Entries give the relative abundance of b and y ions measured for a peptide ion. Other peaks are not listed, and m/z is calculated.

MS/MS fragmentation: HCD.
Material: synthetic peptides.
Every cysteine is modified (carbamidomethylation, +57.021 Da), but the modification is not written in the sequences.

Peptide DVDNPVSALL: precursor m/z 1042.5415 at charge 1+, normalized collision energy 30
215.103	38	b2
245.186	11	y2
330.130	24	b3
444.173	100	b4
541.225	71	b5
599.376	59	y6
640.294	31	b6
727.326	13	b7
798.363	49	b8
911.447	29	b9

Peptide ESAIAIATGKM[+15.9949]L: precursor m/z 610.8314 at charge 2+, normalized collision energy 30
132.102	100	y1
217.082	13	b2
279.137	21	y2
288.119	54	b3
401.203	14	b4
407.232	14	y3
464.254	31	y4
472.240	27	b5
565.301	43	y5
585.324	6	b6
636.339	75	y6
656.361	5	b7
749.423	79	y7
820.460	62	y8
933.544	13	y9
1004.581	6	y10

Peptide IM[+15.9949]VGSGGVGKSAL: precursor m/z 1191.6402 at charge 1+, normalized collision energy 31
261.127	31	b2
360.195	22	b3
417.217	9	b4
418.266	31	y4
475.287	100	y5
574.356	29	y6
618.292	29	b7
631.377	29	y7
688.399	53	y8
717.360	25	b8
775.431	28	y9
832.452	69	y10
902.476	23	b10
931.521	65	y11
989.508	44	b11
1060.546	33	b12
1078.556	16	y12

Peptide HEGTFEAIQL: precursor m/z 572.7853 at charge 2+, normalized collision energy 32
132.102	8	y1
260.160	15	y2
267.109	9	b2
324.130	1	b3
351.148	6	b6²⁺
386.667	5	b7²⁺
425.178	5	b4
572.246	10	b5
701.289	38	b6
772.326	100	b7
885.410	27	b8
1013.469	5	b9

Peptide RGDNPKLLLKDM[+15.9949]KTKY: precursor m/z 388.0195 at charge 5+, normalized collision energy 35
182.081	25	y1
214.130	35	b2
270.630	3	b5²⁺
310.176	17	y2
329.157	85	b3
334.677	17	b6²⁺
343.681	16	y5²⁺
391.219	55	b7²⁺
401.194	3	y6²⁺
411.224	14	y3
417.579	15	b11³⁺
443.200	100	b4
447.761	25	b8²⁺
465.242	10	y7²⁺
498.630	3	y12³⁺
504.303	3	b9²⁺
521.784	5	y8²⁺
539.319	8	y4
540.253	5	b5
568.351	3	b10²⁺
578.326	3	y9²⁺
634.868	4	y10²⁺
668.347	16	b6
686.354	2	y5
698.915	1	y11²⁺
747.442	2	y12²⁺
781.432	6	b7
801.381	3	y6
894.516	2	b8
929.476	1	y7

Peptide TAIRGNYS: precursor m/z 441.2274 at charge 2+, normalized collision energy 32
106.050	29	y1
173.092	27	b2
269.113	12	y2
442.277	9	b4
499.299	3	b5
596.279	17	y5
613.342	100	b6
709.363	80	y6
776.405	14	b7
780.400	30	y7

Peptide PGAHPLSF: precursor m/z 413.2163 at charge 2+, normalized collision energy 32
155.081	5	b2
166.086	76	y1
182.092	3	b4²⁺
226.119	8	b3
230.619	9	b5²⁺
253.118	44	y2
287.161	5	b6²⁺
330.677	4	b7²⁺
363.178	100	b4
366.202	2	y3
460.230	25	b5
463.255	14	y4
573.314	10	b6
660.346	4	b7
728.373	8	y7

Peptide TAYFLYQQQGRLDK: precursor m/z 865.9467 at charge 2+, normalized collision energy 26
147.113	20	y1
173.092	23	b2
262.140	22	y2
336.155	84	b3
375.224	14	y3
483.224	48	b4
486.765	1	y8²⁺
531.325	7	y4
568.296	26	y9²⁺
588.346	32	y5
596.308	36	b5
624.838	28	y10²⁺
678.838	7	b11²⁺
698.373	70	y11²⁺
716.405	26	y6
735.380	2	b12²⁺
759.371	14	b6
779.904	100	y12²⁺
792.894	6	b13²⁺
815.423	15	y13²⁺
844.464	46	y7
887.430	7	b7
972.522	51	y8
1015.488	5	b8
1135.585	89	y9
1143.547	3	b9
1200.568	1	b10
1248.670	40	y10
1356.670	7	b11
1395.738	19	y11
1469.754	6	b12
1558.801	5	y12
1584.781	11	b13

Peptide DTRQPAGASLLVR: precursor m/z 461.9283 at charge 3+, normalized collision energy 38
175.119	44	y1
217.082	2	b2
251.124	11	b4²⁺
274.187	17	y2
299.651	8	b5²⁺
335.169	2	b6²⁺
363.680	1	b7²⁺
373.183	38	b3
387.271	57	y3
399.199	2	b8²⁺
500.355	27	y4
501.242	100	b4
584.352	2	y11²⁺
587.388	49	y5
658.425	12	y6
669.331	7	b6
715.446	79	y7
726.353	21	b7
786.483	11	y8
797.390	7	b8
884.422	5	b9

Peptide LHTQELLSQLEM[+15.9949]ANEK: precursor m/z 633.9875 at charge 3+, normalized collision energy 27
147.113	35	y1
251.150	21	b2
276.155	8	y2
305.153	5	b5²⁺
352.198	3	b3
361.695	11	b6²⁺
390.198	10	y3
418.237	21	b7²⁺
425.702	13	y7²⁺
461.235	11	y4
461.753	12	b8²⁺
480.257	4	b4
489.732	3	y8²⁺
525.783	4	b9²⁺
533.248	10	y9²⁺
582.325	7	b10²⁺
589.790	4	y10²⁺
608.271	31	y5
609.299	56	b5
646.846	2	b11²⁺
720.364	7	b12²⁺
722.383	100	b6
737.313	80	y6
835.467	45	b7
850.398	71	y7
877.425	3	b15²⁺
922.499	7	b8
978.456	12	y8
1050.558	19	b9
1065.488	23	y9
1163.642	2	b10
1178.572	3	y10